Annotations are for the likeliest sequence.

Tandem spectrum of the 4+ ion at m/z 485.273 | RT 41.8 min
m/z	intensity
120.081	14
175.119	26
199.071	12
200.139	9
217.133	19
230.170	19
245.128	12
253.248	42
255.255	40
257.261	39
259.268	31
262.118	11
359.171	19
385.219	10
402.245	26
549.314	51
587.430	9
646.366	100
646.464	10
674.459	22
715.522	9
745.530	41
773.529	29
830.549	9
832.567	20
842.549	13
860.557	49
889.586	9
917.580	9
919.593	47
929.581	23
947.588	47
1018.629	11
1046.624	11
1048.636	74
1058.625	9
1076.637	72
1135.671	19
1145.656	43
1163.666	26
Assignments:
ion	m/z
y(1) +R	175.12
y(3) +NL	402.25
y(4) +F	549.31
y(5) +P	646.37
b(1) +(+229.16)-K(+229.16)	587.43
b(2) +S	674.46
b(3) +V	773.53
b(4) +S	860.56
b(5) +S	947.59
b(6) +E	1076.64
b(7) +S	1163.67
y(3)-NH3	385.22
b(4)-H2O	842.55
b(5)-H2O	929.58
b(6)-H2O	1058.63
b(7)-H2O	1145.66
a(2)	646.46
a(3)	745.53
a(4)	832.57
a(5)	919.59
a(6)	1048.64
a(7)	1135.67
PF-CO internal	217.13
PF internal	245.13
FN internal	262.12
PFN internal	359.17
immonium F	120.08
whole tag	230.17
Sequence: (+229.16)-K(+229.16)SVSSESEPFNLR
Probability correct: 99%
PTMs: a TMT 6/10/11-plex tag on the N-terminus and a TMT 6/10/11-plex tag on K1; Formula: C79[13C]8H142N20[15N]2O27; Share of listed intensity explained: 79%; Backbone bonds with an ion: 11 of 12; Stretches of unproven order: N11-L12

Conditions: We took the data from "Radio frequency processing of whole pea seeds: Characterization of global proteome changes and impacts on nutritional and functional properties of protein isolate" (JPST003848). Origin (species): Lathyrus oleraceus subsp. oleraceus. Experimental condition: material: seed protein isolate. For digestion, trypsin was used. Recorded on Q Exactive.